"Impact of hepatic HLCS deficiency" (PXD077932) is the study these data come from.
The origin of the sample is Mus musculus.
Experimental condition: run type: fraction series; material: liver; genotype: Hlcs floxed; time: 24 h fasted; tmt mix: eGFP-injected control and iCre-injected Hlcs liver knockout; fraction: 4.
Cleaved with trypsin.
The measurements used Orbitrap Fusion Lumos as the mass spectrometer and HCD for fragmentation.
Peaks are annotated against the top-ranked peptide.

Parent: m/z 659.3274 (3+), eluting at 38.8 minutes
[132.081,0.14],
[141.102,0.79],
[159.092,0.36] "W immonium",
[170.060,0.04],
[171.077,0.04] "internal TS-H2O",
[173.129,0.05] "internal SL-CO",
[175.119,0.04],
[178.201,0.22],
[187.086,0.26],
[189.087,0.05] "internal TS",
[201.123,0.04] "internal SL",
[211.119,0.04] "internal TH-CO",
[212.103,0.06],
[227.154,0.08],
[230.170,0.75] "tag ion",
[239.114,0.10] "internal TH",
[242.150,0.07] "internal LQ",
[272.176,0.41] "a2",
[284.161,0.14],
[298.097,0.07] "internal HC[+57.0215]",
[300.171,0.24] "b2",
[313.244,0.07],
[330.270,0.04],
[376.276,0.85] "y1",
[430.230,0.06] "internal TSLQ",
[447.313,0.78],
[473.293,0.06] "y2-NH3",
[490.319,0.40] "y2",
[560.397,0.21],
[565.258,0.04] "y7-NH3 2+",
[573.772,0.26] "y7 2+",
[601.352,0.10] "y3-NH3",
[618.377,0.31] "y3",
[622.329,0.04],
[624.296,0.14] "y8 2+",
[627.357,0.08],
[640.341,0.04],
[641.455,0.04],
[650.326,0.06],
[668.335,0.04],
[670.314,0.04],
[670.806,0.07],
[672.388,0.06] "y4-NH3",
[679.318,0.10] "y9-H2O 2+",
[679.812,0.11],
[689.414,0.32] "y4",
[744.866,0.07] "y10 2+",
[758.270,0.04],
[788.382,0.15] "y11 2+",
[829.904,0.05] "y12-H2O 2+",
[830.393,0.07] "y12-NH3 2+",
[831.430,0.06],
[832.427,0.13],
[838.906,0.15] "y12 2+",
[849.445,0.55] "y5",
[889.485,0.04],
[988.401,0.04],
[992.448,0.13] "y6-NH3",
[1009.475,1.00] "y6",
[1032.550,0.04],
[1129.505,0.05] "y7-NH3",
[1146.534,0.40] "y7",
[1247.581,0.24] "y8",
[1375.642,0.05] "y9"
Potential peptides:
1. LWTSLQTHC[+57.0215]C[+57.0215]AQNK[+229.1629] (confidence 99%)
Elemental formula: C81[13C]4H135N24[15N]O25S2
Theoretical neutral mass: 1974.9607 Da
Mass error: -0.2 ppm
Share of listed intensity explained: 68%
Bond coverage: 12 of 13
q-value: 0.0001
Protein: Lysosomal protective protein (Ctsa, P16675)
Taxon: Mus musculus